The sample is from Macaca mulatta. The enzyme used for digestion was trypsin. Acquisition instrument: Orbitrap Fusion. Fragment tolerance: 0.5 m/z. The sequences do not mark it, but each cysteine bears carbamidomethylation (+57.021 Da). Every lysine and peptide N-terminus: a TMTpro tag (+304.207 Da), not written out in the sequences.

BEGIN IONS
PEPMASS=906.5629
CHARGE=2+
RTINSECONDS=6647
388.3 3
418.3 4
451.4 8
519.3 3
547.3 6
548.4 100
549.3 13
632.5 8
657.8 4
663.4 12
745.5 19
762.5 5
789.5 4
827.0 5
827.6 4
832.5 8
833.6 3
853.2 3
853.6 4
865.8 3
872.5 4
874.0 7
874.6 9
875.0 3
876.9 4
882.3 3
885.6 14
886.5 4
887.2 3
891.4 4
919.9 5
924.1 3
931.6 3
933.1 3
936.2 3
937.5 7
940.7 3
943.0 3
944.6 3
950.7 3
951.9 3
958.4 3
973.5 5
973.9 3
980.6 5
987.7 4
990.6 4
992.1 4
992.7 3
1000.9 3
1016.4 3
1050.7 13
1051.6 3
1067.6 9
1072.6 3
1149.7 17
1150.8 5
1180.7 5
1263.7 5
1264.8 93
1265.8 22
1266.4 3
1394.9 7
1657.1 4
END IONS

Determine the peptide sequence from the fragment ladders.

The precursor m/z of 906.5629 at charge 2+ translates to a neutral mass of 1811.111 Da.

Reading the y ions from the C-terminus, with water plus a proton (19.018) as the start:
y1 451.4: +432.4 = K(+304.21)
y2 548.4: +97.0 = P
y3 663.4: +115.0 = D
y4 762.5: +99.1 = V
y6 980.6: +218.1 = a mass that would fit A + F, or A + M(+15.99), or M + S
y7 1067.6: +87.0 = S
y8 1180.7: +113.1 = L/I
y10 1394.9: +214.2 = a mass that would fit D + V, or L/I + T
Delta mass, final y ion to intact peptide (MH+): 417.2 = L/I with the terminal +304.21

b ions: N-terminus first, starting mass one proton (1.007):
b1 418.3: +417.3 = L/I with the terminal +304.21
b2 519.3: +101.0 = T
b3 632.5: +113.2 = L/I
b4 745.5: +113.0 = L/I
b5 832.5: +87.0 = S
b7 1050.7: +218.2 = a mass that would fit A + F, or A + M(+15.99), or M + S
b8 1149.7: +99.0 = V
b9 1264.8: +115.1 = D
Last b ion to MH+ minus water: 529.3 = a mass that would fit K(+304.21) + P

What the steps support is LTLLS[218.2]VDPK; they leave the rest open. Each L may be isoleucine.

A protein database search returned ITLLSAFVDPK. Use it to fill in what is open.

- AF: calculated 218.106, observed 218.2
Its calculated mass is 1811.105 Da, and the precursor gives 1811.111.

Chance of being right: 99%
Fragment annotation: 418.3 [b1], 451.4 [y1], 519.3 [b2], 548.4 [y2], 549.3 [y2 iso1], 632.5 [b3], 663.4 [y3], 745.5 [b4], 762.5 [y4], 832.5 [b5], 833.6 [b5 iso1], 885.6 [b6-H2O], 886.5 [b6-H2O iso1], 980.6 [y6], 1050.7 [b7], 1051.6 [b7 iso1], 1067.6 [y7], 1149.7 [b8], 1150.8 [b8 iso1], 1180.7 [y8], 1264.8 [b9], 1265.8 [b9 iso1], 1394.9 [y10]